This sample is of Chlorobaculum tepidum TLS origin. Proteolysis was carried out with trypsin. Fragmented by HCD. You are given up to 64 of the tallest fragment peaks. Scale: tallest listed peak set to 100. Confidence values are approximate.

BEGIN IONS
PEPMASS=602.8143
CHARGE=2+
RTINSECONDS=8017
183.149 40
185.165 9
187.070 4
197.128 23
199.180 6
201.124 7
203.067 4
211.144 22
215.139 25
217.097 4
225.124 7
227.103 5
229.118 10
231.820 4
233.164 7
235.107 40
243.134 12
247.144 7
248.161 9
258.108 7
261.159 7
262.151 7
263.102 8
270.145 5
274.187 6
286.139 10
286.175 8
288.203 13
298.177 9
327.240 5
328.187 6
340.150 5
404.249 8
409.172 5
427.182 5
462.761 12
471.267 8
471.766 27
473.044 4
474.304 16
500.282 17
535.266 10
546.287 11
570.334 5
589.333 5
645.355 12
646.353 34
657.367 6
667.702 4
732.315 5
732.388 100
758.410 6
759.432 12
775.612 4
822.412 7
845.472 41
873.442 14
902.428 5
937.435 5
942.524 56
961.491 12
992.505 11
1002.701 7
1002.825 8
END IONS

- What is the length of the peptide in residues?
  Residues: 10.

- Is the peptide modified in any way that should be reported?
  Nope.

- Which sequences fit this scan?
  - DFPLSVEELR: 0.99

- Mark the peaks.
  235.107 is a2; 263.102 is b2; 288.203 is y2; 298.177 is int(PLS); 462.761 is y8-H2O++; 471.766 is y8++; 546.287 is y4; 645.355 is y5; 732.388 is y6; 845.472 is y7; 942.524 is y8

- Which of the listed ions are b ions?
  b2.